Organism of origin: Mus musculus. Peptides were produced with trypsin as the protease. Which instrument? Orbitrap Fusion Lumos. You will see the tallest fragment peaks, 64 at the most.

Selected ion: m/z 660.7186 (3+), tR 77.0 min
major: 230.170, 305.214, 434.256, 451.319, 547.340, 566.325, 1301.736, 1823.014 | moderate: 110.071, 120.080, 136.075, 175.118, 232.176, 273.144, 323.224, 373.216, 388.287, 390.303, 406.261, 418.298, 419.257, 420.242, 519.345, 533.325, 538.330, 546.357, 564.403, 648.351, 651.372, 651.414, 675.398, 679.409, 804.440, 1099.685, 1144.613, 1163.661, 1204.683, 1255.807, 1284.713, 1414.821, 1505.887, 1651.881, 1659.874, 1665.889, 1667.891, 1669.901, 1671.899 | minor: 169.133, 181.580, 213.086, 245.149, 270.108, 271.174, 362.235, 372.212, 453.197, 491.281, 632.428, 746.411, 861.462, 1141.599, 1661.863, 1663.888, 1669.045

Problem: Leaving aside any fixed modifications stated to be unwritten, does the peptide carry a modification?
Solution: Yes. The peptide carries the following: a TMTpro tag on the N-terminus and a TMTpro tag on K10.

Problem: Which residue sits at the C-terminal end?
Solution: Arginine, symbol R.

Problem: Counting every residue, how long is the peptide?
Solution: The peptide is 12 residues long.

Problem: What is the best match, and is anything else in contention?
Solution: (tmtpro)-GGFLPPEEIK(tmtpro)ER
Match confidence: high, 99%

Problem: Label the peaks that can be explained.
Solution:
y1	175.12
y7	1204.68
y8	1301.74
y8++	651.37
y9	1414.82
b1	362.24
b2	419.26
b3	566.33
b4	679.41
y8-NH3	1284.71
a3	538.33
a4	651.41
int PPEE	453.20
immonium F	120.08
whole tag	305.21

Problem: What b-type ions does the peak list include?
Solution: b1, b2, b3 and b4.